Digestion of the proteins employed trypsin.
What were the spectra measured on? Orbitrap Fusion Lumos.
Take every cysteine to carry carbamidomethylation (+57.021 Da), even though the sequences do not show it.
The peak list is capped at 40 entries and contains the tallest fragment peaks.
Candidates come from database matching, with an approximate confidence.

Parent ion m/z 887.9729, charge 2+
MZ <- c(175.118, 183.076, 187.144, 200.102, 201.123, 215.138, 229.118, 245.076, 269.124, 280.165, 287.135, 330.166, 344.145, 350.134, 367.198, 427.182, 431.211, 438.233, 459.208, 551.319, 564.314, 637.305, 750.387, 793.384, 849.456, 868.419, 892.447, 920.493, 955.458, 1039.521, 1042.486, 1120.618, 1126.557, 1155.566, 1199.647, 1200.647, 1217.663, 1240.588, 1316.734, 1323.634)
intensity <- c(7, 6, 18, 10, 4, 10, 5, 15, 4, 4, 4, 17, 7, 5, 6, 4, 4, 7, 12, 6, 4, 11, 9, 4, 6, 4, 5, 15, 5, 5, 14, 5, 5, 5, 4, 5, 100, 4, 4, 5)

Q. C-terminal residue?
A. R, that is, arginine.

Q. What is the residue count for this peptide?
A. 18 residues in total.

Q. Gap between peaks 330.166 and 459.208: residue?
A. Subtraction gives 129.042, which matches the residue mass of glutamate (E) (129.043).

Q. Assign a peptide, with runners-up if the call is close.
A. TIDEVPTVAVLGSGGGFR, probability 0.99

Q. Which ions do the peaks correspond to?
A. 1217.66 -> y13; 187.14 -> a2; 330.17 -> b3; 920.49 -> y10; 245.08 -> int. DE; 459.21 -> b4; 637.31 -> y7; 215.14 -> b2; 750.39 -> y8; 344.15 -> int. DEV; 175.12 -> y1; 849.46 -> y9; 229.12 -> int. ID; 1120.62 -> y12; 1200.65 -> y13-H2O+i; 431.21 -> a4; 1199.65 -> y13-H2O; 201.12 -> int. TV; 1316.73 -> y14

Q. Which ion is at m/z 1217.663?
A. The identity of the m/z 1217.663 peak is y13: the last 13 residues (PTVAVLGSGGGFR), charge 1+.